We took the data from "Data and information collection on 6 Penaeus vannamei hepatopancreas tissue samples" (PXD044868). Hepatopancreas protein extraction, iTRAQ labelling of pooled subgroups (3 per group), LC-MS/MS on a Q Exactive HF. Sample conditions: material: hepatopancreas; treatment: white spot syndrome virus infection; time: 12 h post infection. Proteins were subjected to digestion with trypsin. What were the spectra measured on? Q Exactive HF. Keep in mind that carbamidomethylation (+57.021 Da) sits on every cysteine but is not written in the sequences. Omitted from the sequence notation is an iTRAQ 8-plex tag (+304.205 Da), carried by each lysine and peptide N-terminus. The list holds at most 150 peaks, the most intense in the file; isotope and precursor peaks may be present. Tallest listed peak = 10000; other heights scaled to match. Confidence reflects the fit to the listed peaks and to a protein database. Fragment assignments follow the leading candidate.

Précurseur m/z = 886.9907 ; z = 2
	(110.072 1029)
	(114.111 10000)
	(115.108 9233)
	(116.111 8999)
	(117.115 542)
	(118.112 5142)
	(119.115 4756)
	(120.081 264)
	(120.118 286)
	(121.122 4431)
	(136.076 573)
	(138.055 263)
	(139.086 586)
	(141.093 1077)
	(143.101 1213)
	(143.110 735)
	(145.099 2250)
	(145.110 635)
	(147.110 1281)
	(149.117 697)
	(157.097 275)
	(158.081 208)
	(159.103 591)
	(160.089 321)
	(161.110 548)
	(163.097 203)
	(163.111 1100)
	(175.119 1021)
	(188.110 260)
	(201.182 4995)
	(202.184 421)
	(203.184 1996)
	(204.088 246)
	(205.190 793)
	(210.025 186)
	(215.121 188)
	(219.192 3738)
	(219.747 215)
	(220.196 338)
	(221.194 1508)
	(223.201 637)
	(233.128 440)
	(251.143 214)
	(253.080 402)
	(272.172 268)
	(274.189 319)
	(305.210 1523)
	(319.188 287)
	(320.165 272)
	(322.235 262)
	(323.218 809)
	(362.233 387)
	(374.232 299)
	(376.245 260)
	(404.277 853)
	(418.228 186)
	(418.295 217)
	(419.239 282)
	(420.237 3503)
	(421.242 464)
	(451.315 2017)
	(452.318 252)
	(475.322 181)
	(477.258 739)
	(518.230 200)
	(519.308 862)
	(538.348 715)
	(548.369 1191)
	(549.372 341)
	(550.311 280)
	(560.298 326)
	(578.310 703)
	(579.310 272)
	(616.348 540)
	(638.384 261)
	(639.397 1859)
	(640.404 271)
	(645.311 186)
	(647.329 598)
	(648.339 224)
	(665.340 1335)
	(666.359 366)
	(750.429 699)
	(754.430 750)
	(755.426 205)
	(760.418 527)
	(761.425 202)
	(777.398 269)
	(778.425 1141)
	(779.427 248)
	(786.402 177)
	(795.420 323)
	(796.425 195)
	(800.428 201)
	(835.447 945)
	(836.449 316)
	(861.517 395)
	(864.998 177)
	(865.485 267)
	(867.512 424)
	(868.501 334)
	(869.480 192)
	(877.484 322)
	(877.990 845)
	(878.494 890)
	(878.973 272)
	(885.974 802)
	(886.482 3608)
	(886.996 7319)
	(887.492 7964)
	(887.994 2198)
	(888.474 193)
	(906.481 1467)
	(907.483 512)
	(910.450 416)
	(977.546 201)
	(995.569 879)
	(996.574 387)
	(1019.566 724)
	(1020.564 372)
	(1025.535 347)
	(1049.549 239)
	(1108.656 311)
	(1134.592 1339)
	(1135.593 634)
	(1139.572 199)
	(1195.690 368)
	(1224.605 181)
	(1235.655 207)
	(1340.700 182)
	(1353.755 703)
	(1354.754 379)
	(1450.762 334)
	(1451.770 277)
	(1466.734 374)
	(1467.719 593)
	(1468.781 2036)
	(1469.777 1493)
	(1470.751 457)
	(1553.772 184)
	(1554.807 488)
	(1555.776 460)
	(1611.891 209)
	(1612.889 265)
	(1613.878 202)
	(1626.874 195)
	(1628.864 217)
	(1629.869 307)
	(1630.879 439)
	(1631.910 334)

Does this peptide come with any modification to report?
No modification to report.

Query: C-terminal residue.
K = lysine.

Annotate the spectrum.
[(451.315, "y1+"), (538.348, "y2+"), (639.397, "y3+"), (754.430, "y4+"), (867.512, "y5+"), (995.569, "y7+"), (1108.656, "y8+"), (1195.690, "y9+"), (1353.755, "y11+"), (420.237, "b1+"), (477.258, "b2+"), (578.310, "b3+"), (665.340, "b4+"), (778.425, "b5+"), (835.447, "b6+"), (906.481, "b7+"), (1019.566, "b8+"), (1134.592, "b9+"), (1235.655, "b10+"), (977.546, "y7-H2O+"), (560.298, "b3-H2O+"), (647.329, "b4-H2O+"), (760.418, "b5-H2O+"), (550.311, "a3+"), (750.429, "a5+"), (878.494, "a7+"), (877.990, "precursor-H2O++"), (886.996, "precursor++"), (114.111, "tag reporter"), (115.108, "tag reporter"), (116.111, "tag reporter"), (117.115, "tag reporter"), (118.112, "tag reporter"), (119.115, "tag reporter"), (120.118, "tag reporter"), (121.122, "tag reporter"), (421.242, "b1+ isotope"), (452.318, "y1+ isotope"), (579.310, "b3+ isotope"), (640.404, "y3+ isotope"), (648.339, "b4-H2O+ isotope"), (755.426, "y4+ isotope"), (761.425, "b5-H2O+ isotope"), (779.427, "b5+ isotope"), (836.449, "b6+ isotope"), (887.492, "precursor++ isotope"), (887.994, "precursor++ 2nd isotope"), (907.483, "b7+ isotope"), (996.574, "y7+ isotope"), (1020.564, "b8+ isotope"), (1135.593, "b9+ isotope"), (1354.754, "y11+ isotope")]

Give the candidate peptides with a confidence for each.
DGTSIGAIDTSK - 0.99

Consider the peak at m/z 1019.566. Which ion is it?
Peak at m/z 1019.566, assigned b8+: the first 8 residues (DGTSIGAI), charge 1+.

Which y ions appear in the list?
y1, y2, y3, y4, y5, y7, y8, y9 and y11.

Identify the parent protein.
Citrate synthase (C7M84_012693, A0A423SYM7), residues 227 to 238.

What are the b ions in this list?
b1, b2, b3, b4, b5, b6, b7, b8, b9 and b10.